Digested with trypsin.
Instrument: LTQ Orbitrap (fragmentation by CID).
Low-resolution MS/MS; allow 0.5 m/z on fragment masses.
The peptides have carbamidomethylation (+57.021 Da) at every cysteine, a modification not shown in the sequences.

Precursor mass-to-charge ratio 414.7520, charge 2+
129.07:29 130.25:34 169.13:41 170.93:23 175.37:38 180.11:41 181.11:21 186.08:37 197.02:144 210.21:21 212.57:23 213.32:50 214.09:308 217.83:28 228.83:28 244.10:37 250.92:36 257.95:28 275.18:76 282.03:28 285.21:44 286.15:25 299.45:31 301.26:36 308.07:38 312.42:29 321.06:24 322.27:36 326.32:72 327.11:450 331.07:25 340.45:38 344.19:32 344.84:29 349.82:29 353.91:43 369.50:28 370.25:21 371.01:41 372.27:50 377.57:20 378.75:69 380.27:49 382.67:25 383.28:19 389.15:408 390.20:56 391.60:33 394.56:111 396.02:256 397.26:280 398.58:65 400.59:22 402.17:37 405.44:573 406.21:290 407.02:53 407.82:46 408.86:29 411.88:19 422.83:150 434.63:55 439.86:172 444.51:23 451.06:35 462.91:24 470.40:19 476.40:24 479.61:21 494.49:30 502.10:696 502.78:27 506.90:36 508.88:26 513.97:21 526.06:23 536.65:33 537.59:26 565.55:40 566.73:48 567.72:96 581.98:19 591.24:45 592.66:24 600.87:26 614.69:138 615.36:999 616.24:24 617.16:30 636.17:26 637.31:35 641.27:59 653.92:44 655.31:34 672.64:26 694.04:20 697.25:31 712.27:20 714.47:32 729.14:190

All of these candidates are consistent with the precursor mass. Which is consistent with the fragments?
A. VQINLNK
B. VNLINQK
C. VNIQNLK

Option B.

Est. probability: 0.95
Annotation: 186.08 (a2), 197.02 (b2-NH3), 214.09 (b2), 275.18 (y2), 327.11 (b3), 389.15 (y3), 390.20 (y3 iso1), 405.44 (precursor-H2O^2), 502.10 (y4), 615.36 (y5), 616.24 (y5 iso1), 729.14 (y6)